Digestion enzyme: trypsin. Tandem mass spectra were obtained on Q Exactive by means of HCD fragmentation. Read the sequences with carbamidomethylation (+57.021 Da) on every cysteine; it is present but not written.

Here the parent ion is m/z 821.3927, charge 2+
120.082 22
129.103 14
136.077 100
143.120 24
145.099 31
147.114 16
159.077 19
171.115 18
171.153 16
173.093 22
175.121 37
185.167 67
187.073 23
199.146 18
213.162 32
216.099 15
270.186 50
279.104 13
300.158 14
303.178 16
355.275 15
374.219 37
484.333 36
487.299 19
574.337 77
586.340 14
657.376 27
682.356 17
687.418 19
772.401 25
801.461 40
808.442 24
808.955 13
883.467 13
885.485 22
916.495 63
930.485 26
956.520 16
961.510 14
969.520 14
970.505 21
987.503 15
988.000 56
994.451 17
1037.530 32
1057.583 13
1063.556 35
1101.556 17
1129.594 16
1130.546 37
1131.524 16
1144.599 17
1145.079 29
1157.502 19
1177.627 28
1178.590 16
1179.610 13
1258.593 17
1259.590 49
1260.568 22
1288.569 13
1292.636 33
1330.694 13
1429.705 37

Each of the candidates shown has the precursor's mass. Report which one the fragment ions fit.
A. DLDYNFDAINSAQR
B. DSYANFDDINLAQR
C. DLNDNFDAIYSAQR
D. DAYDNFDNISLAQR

Which one? D, DAYDNFDNISLAQR. For the b and y ions, the match counts are 3 for A, 4 for B, 4 for C and 11 for D.

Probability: 99%
Fragment annotation: imm(Y) at 136.077, y(5) at 574.337, y(8) at 916.495, y(7) at 801.461, y(1) at 175.121, y(3) at 374.219, y(9) at 1063.556, y(11) at 1292.636, y(10) at 1177.627, b(2) at 187.073, imm(F) at 120.082, a(2) at 159.077, y(6) at 687.418, y(4) at 487.299, y(2) at 303.178